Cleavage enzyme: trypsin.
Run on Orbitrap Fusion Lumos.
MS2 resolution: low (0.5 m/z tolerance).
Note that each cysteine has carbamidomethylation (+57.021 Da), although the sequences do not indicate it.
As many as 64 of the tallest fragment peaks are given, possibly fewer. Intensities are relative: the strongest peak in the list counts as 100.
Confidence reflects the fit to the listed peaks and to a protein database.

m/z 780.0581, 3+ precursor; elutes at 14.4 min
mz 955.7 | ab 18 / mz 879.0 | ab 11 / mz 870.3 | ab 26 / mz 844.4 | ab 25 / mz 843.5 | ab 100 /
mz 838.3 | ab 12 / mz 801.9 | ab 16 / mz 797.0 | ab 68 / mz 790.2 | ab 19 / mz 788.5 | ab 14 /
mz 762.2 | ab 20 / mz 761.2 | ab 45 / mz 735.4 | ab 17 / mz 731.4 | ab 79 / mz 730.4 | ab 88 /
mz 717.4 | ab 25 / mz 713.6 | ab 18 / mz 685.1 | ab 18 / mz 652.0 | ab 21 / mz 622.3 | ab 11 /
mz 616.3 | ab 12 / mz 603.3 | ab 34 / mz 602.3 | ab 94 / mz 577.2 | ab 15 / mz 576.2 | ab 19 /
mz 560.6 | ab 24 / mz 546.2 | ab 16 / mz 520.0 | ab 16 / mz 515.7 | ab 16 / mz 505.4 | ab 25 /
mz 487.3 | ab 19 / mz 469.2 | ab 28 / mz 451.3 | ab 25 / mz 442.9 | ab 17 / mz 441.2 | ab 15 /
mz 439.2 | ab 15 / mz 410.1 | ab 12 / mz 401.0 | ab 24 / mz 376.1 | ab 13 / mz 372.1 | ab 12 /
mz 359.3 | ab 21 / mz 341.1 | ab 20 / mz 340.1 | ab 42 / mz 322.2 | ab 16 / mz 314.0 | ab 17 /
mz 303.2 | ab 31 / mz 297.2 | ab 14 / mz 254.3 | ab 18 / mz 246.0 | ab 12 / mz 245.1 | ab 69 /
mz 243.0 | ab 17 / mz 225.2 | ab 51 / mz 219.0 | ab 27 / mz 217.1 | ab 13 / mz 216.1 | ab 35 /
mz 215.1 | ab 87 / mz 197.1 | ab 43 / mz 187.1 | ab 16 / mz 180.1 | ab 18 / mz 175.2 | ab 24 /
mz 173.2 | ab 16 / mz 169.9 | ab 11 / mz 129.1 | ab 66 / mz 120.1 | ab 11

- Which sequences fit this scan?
    ELDELM(ox)ASLSDFKIQGLEQR (very strong, 99%)

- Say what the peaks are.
  120.1 (imm(F)), 175.2 (y1), 215.1 (a2), 303.2 (y2), 340.1 (b3-18), 441.2 (y11^3+), 469.2 (b4-18), 487.3 (b4), 602.3 (y5), 603.3 (y5 M+1), 717.4 (y12^2+), 730.4 (y6), 761.2 (y13^2+), 843.5 (y7), 844.4 (y7 M+1)

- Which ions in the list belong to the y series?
  y1, y2, y5, y6, y7, y11, y12 and y13.

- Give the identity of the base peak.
  At m/z 843.5: y7, corresponding to the last 7 residues (IQGLEQR), charge 1+.